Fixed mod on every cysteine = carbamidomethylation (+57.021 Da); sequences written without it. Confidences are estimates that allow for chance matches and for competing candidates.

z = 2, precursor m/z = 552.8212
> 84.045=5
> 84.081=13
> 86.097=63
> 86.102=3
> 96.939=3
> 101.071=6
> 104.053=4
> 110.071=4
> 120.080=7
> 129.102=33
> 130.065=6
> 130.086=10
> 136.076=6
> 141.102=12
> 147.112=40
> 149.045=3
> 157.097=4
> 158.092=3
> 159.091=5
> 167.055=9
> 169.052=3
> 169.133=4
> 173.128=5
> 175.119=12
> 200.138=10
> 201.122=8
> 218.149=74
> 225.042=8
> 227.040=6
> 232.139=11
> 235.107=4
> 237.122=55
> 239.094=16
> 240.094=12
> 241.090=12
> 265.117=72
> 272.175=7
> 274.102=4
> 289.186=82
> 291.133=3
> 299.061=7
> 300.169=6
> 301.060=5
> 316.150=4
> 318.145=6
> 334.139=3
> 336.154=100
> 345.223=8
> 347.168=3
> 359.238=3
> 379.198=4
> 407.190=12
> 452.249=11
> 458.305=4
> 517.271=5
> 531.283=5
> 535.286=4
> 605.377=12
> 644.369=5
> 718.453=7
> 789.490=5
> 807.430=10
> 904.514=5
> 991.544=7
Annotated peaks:
m/z 175.119: y1
m/z 359.238: y3
m/z 458.305: y4
m/z 605.377: y5
m/z 718.453: y6
m/z 789.490: y7
m/z 904.514: y8
m/z 991.544: y9
m/z 201.122: b2
m/z 316.150: b3
m/z 158.092: y1-NH3
m/z 173.128: a2
m/z 86.097: immonium L/I
m/z 120.080: immonium F
Best match: LSDALFVLAR
ID confidence: confident
PTMs: none; Formula: C51H85N13O14; Mass error: -5.5 ppm; Share of listed intensity explained: 16%; Bond coverage: 8 of 9; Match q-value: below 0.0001; Species: Nitrospira moscoviensis; Measured neutral mass: 1103.628 Da; Order not shown by the fragments: L8-A9
Probable second peptide in the scan: LWYLADGIR/2 at m/z 553.80, with b2 300.169, y3 345.223, y5 531.283, y6 644.369, y7 807.430

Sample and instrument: The analysed material came from Nitrospira moscoviensis. Sample details: run type: fraction series; strain: M-1; genome: NZ_CP011801.1; material: cells; medium: NOB mineral salts medium with nitrite; setting: membrane bioreactor, steady state; extract: soluble protein fraction, high pH reversed-phase fractionated; fraction: high pH fraction 8. Digestion: trypsin. Data acquired on Q Exactive.